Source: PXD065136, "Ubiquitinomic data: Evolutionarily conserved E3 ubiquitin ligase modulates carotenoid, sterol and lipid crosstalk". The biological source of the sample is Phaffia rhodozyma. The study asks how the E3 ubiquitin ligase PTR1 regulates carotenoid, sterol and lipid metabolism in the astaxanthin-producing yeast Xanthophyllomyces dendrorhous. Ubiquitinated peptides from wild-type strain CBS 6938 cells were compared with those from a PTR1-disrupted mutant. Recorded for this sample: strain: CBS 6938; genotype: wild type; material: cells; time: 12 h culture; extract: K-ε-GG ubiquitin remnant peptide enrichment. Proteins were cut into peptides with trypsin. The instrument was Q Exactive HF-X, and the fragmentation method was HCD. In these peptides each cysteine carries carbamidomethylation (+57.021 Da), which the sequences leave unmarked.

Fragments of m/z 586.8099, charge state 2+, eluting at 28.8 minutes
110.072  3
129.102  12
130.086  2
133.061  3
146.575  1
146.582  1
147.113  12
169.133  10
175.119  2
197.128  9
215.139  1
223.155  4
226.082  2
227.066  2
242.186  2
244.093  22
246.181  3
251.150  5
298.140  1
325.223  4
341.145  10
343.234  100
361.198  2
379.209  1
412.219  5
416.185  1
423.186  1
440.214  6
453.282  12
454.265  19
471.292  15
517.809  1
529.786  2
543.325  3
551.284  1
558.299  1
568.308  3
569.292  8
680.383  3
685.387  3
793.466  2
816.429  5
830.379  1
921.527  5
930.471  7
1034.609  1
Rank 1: K[+114.0429]NMVDQPVK (0.99)
Mods: a diglycine remnant of ubiquitin on K1; Molecular formula: C49H85N15O16S; Precursor error: +2.8 ppm; Share of listed intensity explained: 82%; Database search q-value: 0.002; Protein match: Hexose transport-related protein (A0A0F7SE42); Position in protein: 500-508; Organism: Phaffia rhodozyma; Observed mass: 1171.605 Da; Peptide ends: one end was not made by the enzyme; Order taken from the database: V4-D5
Fragment assignments: 147.113 (y(1)) | 246.181 (y(2)) | 343.234 (y(3)) | 471.292 (y(4)) | 685.387 (y(6)) | 816.429 (y(7)) | 930.471 (y(8)) | 830.379 (b(6)) | 129.102 (y(1)-H2O) | 130.086 (y(1)-NH3) | 325.223 (y(3)-H2O) | 453.282 (y(4)-H2O) | 454.265 (y(4)-NH3) | 568.308 (y(5)-H2O) | 569.292 (b(4)-H2O) | 169.133 (int(PV-CO)) | 197.128 (int(PV)) | 244.093 (int(DQ)) | 341.145 (int(DQP)) | 440.214 (int(VDQP))